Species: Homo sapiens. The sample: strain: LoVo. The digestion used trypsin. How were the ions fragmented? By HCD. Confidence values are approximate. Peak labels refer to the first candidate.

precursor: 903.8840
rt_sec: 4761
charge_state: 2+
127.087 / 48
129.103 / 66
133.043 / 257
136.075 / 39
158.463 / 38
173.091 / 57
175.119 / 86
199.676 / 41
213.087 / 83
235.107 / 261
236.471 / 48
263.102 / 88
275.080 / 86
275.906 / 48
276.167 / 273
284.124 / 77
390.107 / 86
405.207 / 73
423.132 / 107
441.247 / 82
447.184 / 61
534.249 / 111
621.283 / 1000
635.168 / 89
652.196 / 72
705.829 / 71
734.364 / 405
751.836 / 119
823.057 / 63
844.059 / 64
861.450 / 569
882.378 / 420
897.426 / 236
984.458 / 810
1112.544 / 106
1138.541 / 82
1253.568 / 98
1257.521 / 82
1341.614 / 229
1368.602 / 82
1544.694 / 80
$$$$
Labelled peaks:
| m/z | ion |
|---|---|
| 175.119 | y1 |
| 276.167 | y2 |
| 405.207 | y3 |
| 534.249 | y4 |
| 621.283 | y5 |
| 734.364 | y6 |
| 897.426 | y7 |
| 984.458 | y8 |
| 1112.544 | y9 |
| 1341.614 | y11 |
| 275.080 | internal-C(+57.02)N |
| 390.107 | internal-C(+57.02)ND |
| 133.043 | C(cam) immonium |
| 136.075 | Y immonium |
Proposed peptide: (+43.01)-DFC(+57.02)NDKSYISEETR (prob. 95%)
Molecular formula: C74H111N21O30S; Calculated mass: 1805.7526 Da; Precursor mass error: +0.4 ppm; Bonds covered: 10 of 13; Protein's organism: Homo sapiens; Observed mass: 1805.753 Da